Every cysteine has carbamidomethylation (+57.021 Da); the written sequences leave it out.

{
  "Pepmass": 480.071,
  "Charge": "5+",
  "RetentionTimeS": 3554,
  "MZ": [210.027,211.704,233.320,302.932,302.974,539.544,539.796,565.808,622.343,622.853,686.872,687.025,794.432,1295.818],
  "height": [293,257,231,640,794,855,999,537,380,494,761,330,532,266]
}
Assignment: LKPEELVSKELSTWKERPAR (60%)
Observed mass: 2395.319 Da
Identified fragments:
565.808 y9(2+)
622.343 y10(2+)
686.872 y11(2+)
794.432 y13(2+)

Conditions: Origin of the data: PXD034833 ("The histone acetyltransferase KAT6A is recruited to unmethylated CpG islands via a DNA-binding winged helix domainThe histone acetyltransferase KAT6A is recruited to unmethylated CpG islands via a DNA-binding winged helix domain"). The sample was obtained from Homo sapiens. Cleaved with trypsin. Instrument and fragmentation method: Q Exactive HF, HCD.